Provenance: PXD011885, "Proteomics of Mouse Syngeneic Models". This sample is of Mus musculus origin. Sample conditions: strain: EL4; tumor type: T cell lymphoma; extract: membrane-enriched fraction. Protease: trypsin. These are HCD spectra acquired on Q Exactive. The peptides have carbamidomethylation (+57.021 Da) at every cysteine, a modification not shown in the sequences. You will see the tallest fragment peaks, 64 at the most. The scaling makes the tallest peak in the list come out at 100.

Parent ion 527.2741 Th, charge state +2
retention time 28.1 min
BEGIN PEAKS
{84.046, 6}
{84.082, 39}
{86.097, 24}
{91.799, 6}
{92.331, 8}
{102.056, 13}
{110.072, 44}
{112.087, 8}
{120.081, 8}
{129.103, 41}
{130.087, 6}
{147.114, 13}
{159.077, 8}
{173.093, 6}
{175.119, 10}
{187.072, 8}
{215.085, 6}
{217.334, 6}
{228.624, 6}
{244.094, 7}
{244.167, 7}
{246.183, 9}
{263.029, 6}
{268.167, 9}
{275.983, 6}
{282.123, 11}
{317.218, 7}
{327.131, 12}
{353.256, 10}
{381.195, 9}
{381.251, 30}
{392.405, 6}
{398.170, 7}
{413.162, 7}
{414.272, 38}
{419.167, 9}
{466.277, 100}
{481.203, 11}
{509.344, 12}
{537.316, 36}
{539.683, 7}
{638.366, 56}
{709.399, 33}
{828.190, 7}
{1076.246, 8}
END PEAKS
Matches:
1. ADGTATAPPPR | 99%
PTMs: none
Theoretical neutral mass: 1052.5251 Da
Precursor error: +8.1 ppm
Intensity explained: 39%
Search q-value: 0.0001
Ions assigned: 466.277 = y4, 638.366 = y6, 537.316 = y5, 709.399 = y7, 327.131 = b4-H2O, 175.119 = y1, 187.072 = b2, 112.087 = Imm-R-NH3, 159.077 = a2, 398.170 = b5-H2O, 244.094 = b3